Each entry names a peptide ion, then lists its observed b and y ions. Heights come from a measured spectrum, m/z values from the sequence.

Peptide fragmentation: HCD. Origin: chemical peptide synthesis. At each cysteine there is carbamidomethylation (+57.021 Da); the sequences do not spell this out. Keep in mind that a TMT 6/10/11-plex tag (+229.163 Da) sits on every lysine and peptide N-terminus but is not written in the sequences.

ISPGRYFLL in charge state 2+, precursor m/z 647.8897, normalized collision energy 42
132.102	7	y1
245.186	19	y2
343.254	64	b1
370.734	58	b5(2+)
430.286	100	b2
452.266	12	b6(2+)
525.800	19	b7(2+)
582.342	12	b8(2+)
584.361	22	b4
711.419	4	y5
740.462	2	b5
768.440	5	y6
865.493	37	y7
952.525	53	y8
1050.593	2	b7

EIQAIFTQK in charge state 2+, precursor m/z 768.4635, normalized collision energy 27
359.213	82	b1
376.276	38	y1
472.297	55	b2
504.334	27	y2
600.355	55	b3
605.382	51	y3
671.393	58	b4
752.450	100	y4
784.477	93	b5
865.534	38	y5
931.545	29	b6
936.572	40	y6
1032.593	17	b7
1064.630	45	y7
1177.714	34	y8

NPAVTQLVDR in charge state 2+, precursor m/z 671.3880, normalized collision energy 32
175.119	65	y1
290.146	4	y2
344.213	91	b1
389.214	3	y3
441.266	4	b2
499.785	3	y9(2+)
502.298	4	y4
512.303	19	b3
611.371	30	b4
630.357	3	y5
712.419	10	b5
731.405	13	y6
830.473	10	y7
840.478	21	b6
901.510	7	y8
953.562	14	b7
998.563	100	y9
1052.630	6	b8
1167.657	24	b9